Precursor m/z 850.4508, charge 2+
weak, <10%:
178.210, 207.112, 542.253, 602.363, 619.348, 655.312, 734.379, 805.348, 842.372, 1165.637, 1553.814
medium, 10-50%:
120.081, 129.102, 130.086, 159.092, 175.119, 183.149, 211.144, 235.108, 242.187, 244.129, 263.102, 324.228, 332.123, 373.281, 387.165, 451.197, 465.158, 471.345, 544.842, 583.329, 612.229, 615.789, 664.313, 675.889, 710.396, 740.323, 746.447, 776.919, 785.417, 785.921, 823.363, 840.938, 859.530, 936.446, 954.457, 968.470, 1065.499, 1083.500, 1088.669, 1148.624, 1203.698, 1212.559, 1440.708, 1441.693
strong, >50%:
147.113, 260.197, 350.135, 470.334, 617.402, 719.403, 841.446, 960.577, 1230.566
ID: FDSFDKTIEFPILK
Assignment confidence: 0.99
Elemental formula: C82H122N16O23 | Calculated mass: 1698.8869 Da | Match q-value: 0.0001 | Order taken from the database: none
Peak annotations:
- 147.113: y1
- 260.197: y2
- 373.281: y3
- 470.334: y4
- 617.402: y5
- 746.447: y6
- 859.530: y7
- 960.577: y8
- 1088.669: y9
- 544.842: y9(2+)
- 1203.698: y10
- 675.889: y11(2+)
- 719.403: y12(2+)
- 776.919: y13(2+)
- 263.102: b2
- 350.135: b3
- 612.229: b5
- 740.323: b6
- 954.457: b8
- 1083.500: b9
- 542.253: b9(2+)
- 1230.566: b10
- 615.789: b10(2+)
- 664.313: b11(2+)
- 1440.708: b12
- 129.102: y1-18
- 130.086: y1-17
- 242.187: y2-18
- 710.396: y12-18(2+)
- 332.123: b3-18
- 823.363: b7-18
- 936.446: b8-18
- 1065.499: b9-18
- 1212.559: b10-18
- 655.312: b11-18(2+)
- 235.108: a2
- 841.446: precursor-18(2+)
- 183.149: internal PI-28
- 211.144: internal PI
- 244.129: internal DK
- 324.228: internal PIL
- 465.158: internal DSFD
- 120.081: imm(F)
- 471.345: y4 isotope
- 1441.693: b12 isotope

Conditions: Recorded for this sample: run type: standard; material: synthetic tryptic peptide pool. Data were collected with HCD fragmentation on Orbitrap Fusion ETD. The peptides are synthetic standards.